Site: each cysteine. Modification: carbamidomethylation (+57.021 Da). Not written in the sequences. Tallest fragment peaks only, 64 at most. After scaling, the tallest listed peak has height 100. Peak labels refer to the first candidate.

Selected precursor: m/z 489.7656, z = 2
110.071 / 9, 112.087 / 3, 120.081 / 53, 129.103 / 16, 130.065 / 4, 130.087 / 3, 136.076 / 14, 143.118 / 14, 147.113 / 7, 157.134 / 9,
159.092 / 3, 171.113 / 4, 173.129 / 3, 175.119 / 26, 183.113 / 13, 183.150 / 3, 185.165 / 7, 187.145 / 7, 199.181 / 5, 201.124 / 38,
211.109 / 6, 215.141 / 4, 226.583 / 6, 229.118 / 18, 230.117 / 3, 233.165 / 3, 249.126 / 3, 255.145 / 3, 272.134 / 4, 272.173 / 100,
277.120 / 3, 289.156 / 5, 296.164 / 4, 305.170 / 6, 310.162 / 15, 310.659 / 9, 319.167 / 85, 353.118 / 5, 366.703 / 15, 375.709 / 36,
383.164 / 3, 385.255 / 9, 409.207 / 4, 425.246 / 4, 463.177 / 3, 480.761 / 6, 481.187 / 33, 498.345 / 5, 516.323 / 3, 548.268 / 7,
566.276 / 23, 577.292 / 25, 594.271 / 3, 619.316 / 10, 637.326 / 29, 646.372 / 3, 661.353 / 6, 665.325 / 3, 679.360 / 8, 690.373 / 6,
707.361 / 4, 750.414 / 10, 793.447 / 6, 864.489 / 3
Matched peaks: y1 175.119; y2 272.173; y3 385.255; y4 498.345; y5 637.326; y5²⁺ 319.167; y6 750.414; y6²⁺ 375.709; y7²⁺ 425.246; b2 229.118; b4 481.187; b5 594.271; b6 707.361; y2-NH3 255.145; y5-H2O 619.316; y5-H2O²⁺ 310.162; y5-NH3²⁺ 310.659; y6-H2O²⁺ 366.703; b2-H2O 211.109; b4-H2O 463.177; a2 201.124; a5 566.276; a6 679.360; parent-H2O²⁺ 480.761; R-NH3 immonium 112.087
Best candidate: EVIDIIPR + an aluminium ion in place of three protons (+23.958 Da) (site open)
Estimated confidence: 0.90

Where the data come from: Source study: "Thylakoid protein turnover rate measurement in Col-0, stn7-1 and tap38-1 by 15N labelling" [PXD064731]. This one is from Arabidopsis thaliana. Conditions of this sample: strain: Col-0; genotype: wild type; treatment: 15N metabolic labelling. The protease used was trypsin. Acquired on Orbitrap Exploris 240 with HCD.